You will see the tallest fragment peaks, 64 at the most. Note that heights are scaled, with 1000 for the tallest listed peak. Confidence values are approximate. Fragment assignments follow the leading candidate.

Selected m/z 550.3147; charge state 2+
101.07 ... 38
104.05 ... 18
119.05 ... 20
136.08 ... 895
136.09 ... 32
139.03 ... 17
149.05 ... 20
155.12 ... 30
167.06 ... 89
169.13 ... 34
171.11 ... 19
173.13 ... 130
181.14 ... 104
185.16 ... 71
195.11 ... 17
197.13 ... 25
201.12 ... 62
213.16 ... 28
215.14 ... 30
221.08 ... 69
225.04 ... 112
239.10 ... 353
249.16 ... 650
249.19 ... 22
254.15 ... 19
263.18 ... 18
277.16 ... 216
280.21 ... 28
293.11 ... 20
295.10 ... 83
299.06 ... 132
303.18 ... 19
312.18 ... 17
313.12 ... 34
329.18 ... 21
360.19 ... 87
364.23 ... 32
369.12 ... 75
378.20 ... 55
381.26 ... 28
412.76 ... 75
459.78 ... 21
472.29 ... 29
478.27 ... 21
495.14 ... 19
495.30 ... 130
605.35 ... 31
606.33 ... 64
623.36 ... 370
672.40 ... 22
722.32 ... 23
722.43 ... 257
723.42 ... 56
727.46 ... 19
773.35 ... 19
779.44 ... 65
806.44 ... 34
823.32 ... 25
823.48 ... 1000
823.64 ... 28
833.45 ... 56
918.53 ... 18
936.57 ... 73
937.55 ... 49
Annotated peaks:
101.07: immonium Q
136.08: immonium Y
173.13: int TV-CO
181.14: y1
197.13: int LT-H2O
201.12: int TV
215.14: int LT
249.16: a2
263.18: y2-NH3
277.16: b2
280.21: y2
303.18: y5-H2O 2+
312.18: y5 2+
329.18: int TVQ
360.19: b3-H2O
364.23: y3-NH3
378.20: b3
381.26: y3
459.78: y8-H2O 2+
495.30: y4
605.35: y5-H2O
606.33: y5-NH3
623.36: y5
722.43: y6
806.44: y7-NH3
823.48: y7
Peptide: YLTVQNTVR[+6.0201] (high)
Modified residues: a heavy SILAC label on R9 | Calculated mass: 1098.6129 Da | Mass error: +1.8 ppm | Matched intensity: 69% | Protein: Acyl-coenzyme A thioesterase 9, mitochondrial (ACOT9, Q9Y305) | Residues: 104-112 | Taxon: Homo sapiens | Order not shown by the fragments: Y1-L2

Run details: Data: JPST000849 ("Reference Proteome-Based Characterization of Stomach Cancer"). Sample: Homo sapiens. Digestion protease: trypsin. Acquisition details: instrument Q Exactive, fragmentation HCD.